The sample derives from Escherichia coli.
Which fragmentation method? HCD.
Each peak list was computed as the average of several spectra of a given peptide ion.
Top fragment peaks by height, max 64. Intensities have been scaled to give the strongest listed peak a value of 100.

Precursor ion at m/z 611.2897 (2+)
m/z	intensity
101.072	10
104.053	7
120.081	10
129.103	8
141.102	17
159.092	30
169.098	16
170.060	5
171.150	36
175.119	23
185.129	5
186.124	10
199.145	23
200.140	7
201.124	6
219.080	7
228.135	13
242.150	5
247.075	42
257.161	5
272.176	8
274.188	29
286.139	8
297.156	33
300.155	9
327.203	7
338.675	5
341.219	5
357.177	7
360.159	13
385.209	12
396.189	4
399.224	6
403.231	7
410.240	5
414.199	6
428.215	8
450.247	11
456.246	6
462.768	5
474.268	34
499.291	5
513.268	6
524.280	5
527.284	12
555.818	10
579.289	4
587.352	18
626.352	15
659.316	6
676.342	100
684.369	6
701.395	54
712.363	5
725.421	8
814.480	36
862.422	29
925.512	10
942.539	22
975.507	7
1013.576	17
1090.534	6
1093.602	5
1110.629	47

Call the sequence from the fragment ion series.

The precursor at m/z 611.2897 with charge 2+ has a neutral mass of 1220.565 Da.

The y series goes from the C-terminus, and its starting value is water plus a proton (19.018):
y1 175.119: +156.101 = R
y3 450.247: +275.128 = a mass that would fit F + Q, or K + M(+15.99)
y4 579.289: +129.042 = E
y5 676.342: +97.053 = P
y6 862.422: +186.080 = W
y7 975.507: +113.085 = L/I
y8 1090.534: +115.027 = D
Gap from the last y ion to MH+: 131.04 = M

b series, N-terminal end first, starting from the mass of a proton (1.007):
b2 247.075: +246.068 = a mass that would fit D + M
b3 360.159: +113.084 = L/I

Putting the steps together: MDLWPE(275.128 Da)R. This is not a full sequence. L = Leu or Ile.

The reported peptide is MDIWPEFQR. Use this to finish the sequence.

275.128 = FQ (calculated 275.127)
Peptide mass: 1220.565 Da (calculated).

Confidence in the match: 0.99
Peak labels: 101.072 = immonium Q, 104.053 = immonium M, 120.081 = immonium F, 159.092 = immonium W, 175.119 = y1, 219.080 = a2, 247.075 = b2, 338.675 = y5^2, 360.159 = b3, 450.247 = y3, 579.289 = y4, 659.316 = y5-17, 676.342 = y5, 862.422 = y6, 975.507 = y7, 1090.534 = y8